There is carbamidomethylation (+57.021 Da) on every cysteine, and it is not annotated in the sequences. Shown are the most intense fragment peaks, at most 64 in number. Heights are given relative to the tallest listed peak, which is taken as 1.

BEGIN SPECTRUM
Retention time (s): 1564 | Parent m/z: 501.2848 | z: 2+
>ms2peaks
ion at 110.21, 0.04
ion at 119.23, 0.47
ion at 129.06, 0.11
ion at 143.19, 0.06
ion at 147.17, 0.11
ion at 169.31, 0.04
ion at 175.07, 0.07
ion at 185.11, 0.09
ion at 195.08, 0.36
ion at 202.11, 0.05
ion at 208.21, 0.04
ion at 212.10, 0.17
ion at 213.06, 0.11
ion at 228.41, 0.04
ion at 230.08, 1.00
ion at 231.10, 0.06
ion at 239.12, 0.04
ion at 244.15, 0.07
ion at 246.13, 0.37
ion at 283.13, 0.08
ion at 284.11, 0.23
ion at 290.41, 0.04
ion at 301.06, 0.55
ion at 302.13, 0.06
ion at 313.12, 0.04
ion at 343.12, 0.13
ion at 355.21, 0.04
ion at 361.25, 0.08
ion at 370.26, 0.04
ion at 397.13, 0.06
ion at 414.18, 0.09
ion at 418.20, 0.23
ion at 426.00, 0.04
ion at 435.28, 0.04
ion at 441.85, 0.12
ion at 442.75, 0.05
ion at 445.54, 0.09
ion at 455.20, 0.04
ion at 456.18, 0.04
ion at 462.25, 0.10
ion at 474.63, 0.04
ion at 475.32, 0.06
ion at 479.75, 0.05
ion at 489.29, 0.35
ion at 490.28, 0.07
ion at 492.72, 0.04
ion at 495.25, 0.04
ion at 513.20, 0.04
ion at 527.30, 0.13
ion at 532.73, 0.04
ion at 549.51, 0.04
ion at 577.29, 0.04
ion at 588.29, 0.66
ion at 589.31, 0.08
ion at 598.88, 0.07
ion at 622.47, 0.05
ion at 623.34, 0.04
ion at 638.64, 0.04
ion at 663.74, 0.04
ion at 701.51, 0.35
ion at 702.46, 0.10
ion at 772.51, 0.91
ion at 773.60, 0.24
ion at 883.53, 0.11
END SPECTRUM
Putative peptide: TQAIVAGDVK (0.99)
Modifications: none | Calculated mass: 1000.5553 Da | Mass error: -0.3 ppm | Matched intensity: 69% | Protein's organism: Methylorubrum extorquens | Order not fixed by the main ion series: T1-Q2
Fragment annotation: y1-18 at 129.06, y1 at 147.17, a2 at 202.11, b2-18 at 212.10, b2 at 230.08, y2 at 246.13, b3-18 at 283.13, b3-17 at 284.11, b3 at 301.06, y3-18 at 343.12, y3 at 361.25, b4-17 at 397.13, b4 at 414.18, y4 at 418.20, y9-18^2+ at 441.85, y5 at 489.29, y5 isotope at 490.28, b5-18 at 495.25, b5 at 513.20, y6 at 588.29, y6 isotope at 589.31, y7 at 701.51, y7 isotope at 702.46, y8 at 772.51, y8 isotope at 773.60, y9-17 at 883.53

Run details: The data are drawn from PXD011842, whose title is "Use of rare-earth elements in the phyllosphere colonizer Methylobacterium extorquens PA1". Sample source (organism): Methylorubrum extorquens PA1. Sample details: strain: PA1; material: bacterial cells. The sample was digested using trypsin. Instrument: Orbitrap Fusion (fragmentation by HCD). Fragment masses are of low resolution, good to about 0.5 m/z.